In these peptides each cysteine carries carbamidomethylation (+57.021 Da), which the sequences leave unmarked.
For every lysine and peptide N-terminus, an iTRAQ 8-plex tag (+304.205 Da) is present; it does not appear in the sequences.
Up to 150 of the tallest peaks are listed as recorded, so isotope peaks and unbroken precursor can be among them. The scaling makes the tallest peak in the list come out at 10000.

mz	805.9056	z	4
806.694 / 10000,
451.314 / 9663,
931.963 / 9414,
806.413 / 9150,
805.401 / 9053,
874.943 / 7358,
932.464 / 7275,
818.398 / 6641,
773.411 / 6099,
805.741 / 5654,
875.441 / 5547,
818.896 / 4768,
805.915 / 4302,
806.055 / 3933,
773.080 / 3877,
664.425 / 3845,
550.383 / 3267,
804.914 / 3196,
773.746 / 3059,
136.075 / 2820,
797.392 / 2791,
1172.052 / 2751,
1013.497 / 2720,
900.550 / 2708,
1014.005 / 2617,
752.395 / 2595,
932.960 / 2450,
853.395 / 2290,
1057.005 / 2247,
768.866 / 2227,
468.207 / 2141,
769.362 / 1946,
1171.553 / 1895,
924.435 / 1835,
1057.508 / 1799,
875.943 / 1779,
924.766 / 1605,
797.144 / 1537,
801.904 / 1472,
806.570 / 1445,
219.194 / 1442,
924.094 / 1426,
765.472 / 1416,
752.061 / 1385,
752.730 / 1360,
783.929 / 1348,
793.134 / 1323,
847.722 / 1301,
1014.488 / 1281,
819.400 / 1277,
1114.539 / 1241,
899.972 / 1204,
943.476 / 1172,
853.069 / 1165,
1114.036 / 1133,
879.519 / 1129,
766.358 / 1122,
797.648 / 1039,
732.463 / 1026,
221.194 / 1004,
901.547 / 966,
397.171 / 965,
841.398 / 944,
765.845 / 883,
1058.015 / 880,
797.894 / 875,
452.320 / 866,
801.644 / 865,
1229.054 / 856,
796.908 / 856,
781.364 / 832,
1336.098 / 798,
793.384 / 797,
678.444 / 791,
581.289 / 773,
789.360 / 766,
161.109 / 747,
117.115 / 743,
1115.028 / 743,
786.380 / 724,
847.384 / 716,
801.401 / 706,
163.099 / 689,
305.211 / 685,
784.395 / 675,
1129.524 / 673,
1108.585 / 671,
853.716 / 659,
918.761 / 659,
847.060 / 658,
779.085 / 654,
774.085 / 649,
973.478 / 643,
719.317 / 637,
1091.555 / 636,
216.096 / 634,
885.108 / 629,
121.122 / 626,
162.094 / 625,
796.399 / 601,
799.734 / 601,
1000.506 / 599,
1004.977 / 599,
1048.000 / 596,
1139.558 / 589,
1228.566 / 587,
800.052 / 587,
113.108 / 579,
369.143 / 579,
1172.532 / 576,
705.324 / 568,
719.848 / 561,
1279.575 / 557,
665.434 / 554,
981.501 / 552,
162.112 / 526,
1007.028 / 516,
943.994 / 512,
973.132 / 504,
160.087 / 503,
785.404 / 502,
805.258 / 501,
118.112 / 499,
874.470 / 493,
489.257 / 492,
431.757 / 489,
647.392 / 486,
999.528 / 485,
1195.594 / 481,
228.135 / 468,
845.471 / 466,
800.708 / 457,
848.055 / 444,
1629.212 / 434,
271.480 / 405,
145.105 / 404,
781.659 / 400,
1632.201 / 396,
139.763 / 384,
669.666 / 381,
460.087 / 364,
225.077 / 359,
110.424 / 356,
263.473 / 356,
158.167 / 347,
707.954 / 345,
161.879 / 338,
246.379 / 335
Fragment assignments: 451.314 = y1, 550.383 = y2, 664.425 = y3, 765.472 = y4, 879.519 = y5, 1108.585 = y7, 719.317 = b9²⁺, 768.866 = b10²⁺, 818.398 = b11²⁺, 874.943 = b12²⁺, 931.963 = b13²⁺, 1013.497 = b14²⁺, 1057.005 = b15²⁺, 1114.036 = b16²⁺, 1171.553 = b17²⁺, 1228.566 = b18²⁺, 1336.098 = b20²⁺, 647.392 = y3-NH3, 431.757 = y5-NH3²⁺, 489.257 = y6-NH3²⁺, 1091.555 = y7-NH3, 784.395 = y11-H2O²⁺, 1004.977 = b14-NH3²⁺, 1048.000 = b15-H2O²⁺, 801.401 = precursor-H2O⁴⁺, 801.644 = precursor-NH3⁴⁺, 216.096 = int. NT, 228.135 = int. NL, 136.075 = immonium Y, 305.211 = tag ion, 113.108 = reporter ion, 117.115 = reporter ion, 118.112 = reporter ion, 121.122 = reporter ion, 452.320 = y1 isotope, 665.434 = y3 isotope, 769.362 = b10²⁺ isotope, 818.896 = b11²⁺ isotope, 819.400 = b11²⁺ 2nd isotope, 875.441 = b12²⁺ isotope, 875.943 = b12²⁺ 2nd isotope, 932.464 = b13²⁺ isotope, 932.960 = b13²⁺ 2nd isotope, 1014.005 = b14²⁺ isotope, 1057.508 = b15²⁺ isotope, 1058.015 = b15²⁺ 2nd isotope, 1114.539 = b16²⁺ isotope, 1172.052 = b17²⁺ isotope
Peptide matches:
1. M[+15.9949]NLEENDRDVVINYSNDNTNVK, 99%
Intensity explained: 43% | Cleavages seen: 13 of 21 | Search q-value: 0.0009 | Protein match: Gfo/Idh/MocA-like oxidoreductase N-terminal domain-containing protein (PHATRDRAFT_49287, B7GA38) | Observed mass: 3219.593 Da | Order taken from the database: M1-D9

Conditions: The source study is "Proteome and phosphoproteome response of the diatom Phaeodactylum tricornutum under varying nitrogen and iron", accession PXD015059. Derived from Phaeodactylum tricornutum. Recorded for this sample: material: cells. Protease used: trypsin. Instrument | LTQ Orbitrap Velos.